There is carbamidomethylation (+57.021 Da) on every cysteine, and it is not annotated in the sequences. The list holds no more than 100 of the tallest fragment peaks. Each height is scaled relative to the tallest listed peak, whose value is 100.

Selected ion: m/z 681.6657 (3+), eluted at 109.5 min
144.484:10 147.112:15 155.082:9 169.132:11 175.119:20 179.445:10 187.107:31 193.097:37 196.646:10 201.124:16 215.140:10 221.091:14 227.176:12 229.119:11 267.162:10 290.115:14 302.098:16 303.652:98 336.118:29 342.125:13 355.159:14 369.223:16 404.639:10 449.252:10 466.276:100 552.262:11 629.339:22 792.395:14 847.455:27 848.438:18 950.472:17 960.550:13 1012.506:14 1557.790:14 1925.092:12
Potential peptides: {"GYDLELSMALGTYYPPPR": 0.90}
Monoisotopic mass: 2041.9819 Da
Precursor mass error: -3.2 ppm
Explained intensity: 41%
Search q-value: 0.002
Protein match: Helicase MOV-10 (MOV10, Q9HCE1)
Residues: 282-299
Taxon: Homo sapiens
Residues whose order the peaks leave open: G1-Y2, L4-L10, G11-T12
Ion assignments: 175.119 y1, 193.097 a2, 221.091 b2, 290.115 int(SMA), 336.118 b3, 369.223 y3, 449.252 y4-NH3, 466.276 y4, 629.339 y5, 792.395 y6, 950.472 y8

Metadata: Organisms in this study: Caenorhabditis elegans and Homo sapiens. The digest was prepared with trypsin. Setup: Q Exactive HF, HCD.